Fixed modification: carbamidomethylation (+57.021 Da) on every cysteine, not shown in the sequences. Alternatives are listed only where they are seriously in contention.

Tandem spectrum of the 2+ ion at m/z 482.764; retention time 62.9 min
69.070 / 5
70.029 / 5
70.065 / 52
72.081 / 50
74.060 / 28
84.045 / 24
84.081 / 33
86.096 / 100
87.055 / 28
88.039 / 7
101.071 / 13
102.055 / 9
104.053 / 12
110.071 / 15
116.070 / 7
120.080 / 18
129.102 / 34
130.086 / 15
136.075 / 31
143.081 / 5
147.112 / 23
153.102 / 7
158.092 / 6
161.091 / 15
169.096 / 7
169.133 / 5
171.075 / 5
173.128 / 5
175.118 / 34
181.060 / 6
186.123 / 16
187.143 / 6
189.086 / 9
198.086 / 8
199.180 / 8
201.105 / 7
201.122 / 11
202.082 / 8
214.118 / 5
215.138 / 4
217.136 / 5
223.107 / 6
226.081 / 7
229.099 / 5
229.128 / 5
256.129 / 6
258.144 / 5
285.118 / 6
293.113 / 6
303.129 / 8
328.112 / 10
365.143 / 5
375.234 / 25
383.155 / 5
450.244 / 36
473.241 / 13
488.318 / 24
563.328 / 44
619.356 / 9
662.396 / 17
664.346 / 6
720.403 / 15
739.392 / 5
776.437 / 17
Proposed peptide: TSNVLGFAR (almost certain, 99%)
Formula: C42H69N13O13; Explained intensity: 47%; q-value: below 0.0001; Protein: SPG7 (MEDL_35128, A0A8S3SYF0)
Marked peaks: immonium V (72.08), a(1) (74.06), immonium L/I (86.10), immonium N (87.06), immonium F (120.08), y(1)-NH3 (158.09), a(2) (161.09), b(2)-H2O (171.08), y(1) (175.12), int. NV-CO (186.12), b(2) (189.09), int. SN (202.08), int. NV (214.12), y(2)-NH3 (229.13), b(3)-H2O (285.12), b(3) (303.13), y(4) (450.24), y(5) (563.33), y(6) (662.40), y(7) (776.44)

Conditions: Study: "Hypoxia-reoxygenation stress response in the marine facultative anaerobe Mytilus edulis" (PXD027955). Derived from Mytilus edulis. Conditions of this sample: material: digestive gland mitochondria; extract: phosphoprotein enrichment; treatment: hypoxia-reoxygenation (10 min anoxia, 15 min reoxygenation). enzyme=trypsin. The experiment used Q Exactive as its mass spectrometer.